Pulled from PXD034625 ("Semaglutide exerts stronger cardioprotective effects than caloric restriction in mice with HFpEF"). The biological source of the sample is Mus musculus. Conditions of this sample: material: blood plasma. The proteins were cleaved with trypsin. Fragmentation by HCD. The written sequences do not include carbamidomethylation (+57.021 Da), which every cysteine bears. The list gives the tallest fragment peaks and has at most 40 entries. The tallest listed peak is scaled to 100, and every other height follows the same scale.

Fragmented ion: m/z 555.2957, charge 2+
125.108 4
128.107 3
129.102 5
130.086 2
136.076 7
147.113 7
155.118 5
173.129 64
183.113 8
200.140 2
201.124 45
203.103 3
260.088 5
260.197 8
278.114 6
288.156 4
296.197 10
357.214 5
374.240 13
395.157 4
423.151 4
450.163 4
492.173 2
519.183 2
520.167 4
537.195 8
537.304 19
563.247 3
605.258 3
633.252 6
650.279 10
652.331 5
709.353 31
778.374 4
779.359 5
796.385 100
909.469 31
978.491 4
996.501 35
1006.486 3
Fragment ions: {"y1 +K": 147.113, "y2 +L": 260.197, "y3 +N": 374.240, "y4 +Y": 537.304, "y5 +D": 652.331, "y6 +G": 709.353, "y7 +S": 796.385, "y8 +I": 909.469, "y9 +S": 996.501, "b2 +LS": 201.124, "y1-H2O": 129.102, "y1-NH3": 130.086, "y3-NH3": 357.214, "y7-H2O": 778.374, "y7-NH3": 779.359, "y9-H2O": 978.491, "b2-H2O": 183.113, "b3-H2O": 296.197, "a2": 173.129, "internal SGD": 260.088, "internal YN": 278.114, "internal SIS": 288.156, "internal SGDY": 423.151, "internal GDYN": 450.163, "Imm-Y": 136.076}
Sequence: LSISGDYNLK
Reliability: very high
Also possible: none
PTMs: none; Molecular formula: C49H80N12O17; Calculated mass: 1108.5764 Da; Error: +0.4 ppm; Backbone bonds with an ion: 9 of 9; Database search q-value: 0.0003; Taxon: Mus musculus; Measured neutral mass: 1108.577 Da; Residues whose order the peaks leave open: none